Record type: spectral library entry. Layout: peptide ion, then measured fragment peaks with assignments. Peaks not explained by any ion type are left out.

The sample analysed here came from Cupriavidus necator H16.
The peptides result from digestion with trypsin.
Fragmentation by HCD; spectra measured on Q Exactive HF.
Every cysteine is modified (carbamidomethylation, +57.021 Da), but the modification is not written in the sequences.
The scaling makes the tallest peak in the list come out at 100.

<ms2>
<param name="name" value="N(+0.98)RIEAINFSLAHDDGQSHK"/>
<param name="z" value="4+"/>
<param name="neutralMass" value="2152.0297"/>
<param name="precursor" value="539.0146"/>
<MZ>462.203 497.721 514.262 554.263 557.305 585.300 597.779 671.313 698.384 719.823 728.334 786.339 812.427 923.399 994.437</MZ>
<abundance>16 14 20 14 11 100 32 31 27 16 26 16 24 16 12</abundance>
<ion>"y8++" "y9++" "b4+" "y10++" "a5+" "b5+" "y11++" "y6+" "b6+" "y13-NH3++" "y13++" "y7+" "b7+" "y8+" "y9+"</ion>
</ms2>
How sure: 95%

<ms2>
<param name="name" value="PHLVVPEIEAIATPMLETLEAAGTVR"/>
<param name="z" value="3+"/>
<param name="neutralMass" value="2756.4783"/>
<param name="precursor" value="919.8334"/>
<MZ>201.106 227.103 229.101 235.119 340.187 342.184 348.203 432.256 443.264 447.271 469.230 471.227 503.294 507.785 540.267 543.304 546.341 574.331 599.846 635.365 694.366 703.374 771.403 772.437 816.459 885.520 917.501 1046.546 1085.602 1159.630 1198.685 1269.730 1273.638 1290.675 1352.761 1370.771 1387.726 1488.774 1541.794 1559.812</MZ>
<abundance>6 5 10 18 5 6 5 11 6 11 8 6 10 30 9 33 33 16 8 8 15 24 5 15 13 8 31 29 40 18 13 13 22 9 8 17 100 23 7 17</abundance>
<ion>"internal-PM-CO" "internal-PE" "internal-PM" "b2+" "internal-PEI" "internal-PML" "b3+" "y4+" "b8++" "b4+" "internal-PEIE" "internal-PMLE" "y5+" "b9++" "internal-PEIEA" "b10++" "b5+" "y6+" "b11++" "b12++" "y13++" "y7+" "y15-H2O++" "b7+" "y8+" "b8+" "y9+" "y10+" "b10+" "y11+" "b11+" "b12+" "y12-NH3+" "y12+" "b13-H2O+" "b13+" "y13+" "y14+" "y15-H2O+" "y15+"</ion>
</ms2>
How sure: 99%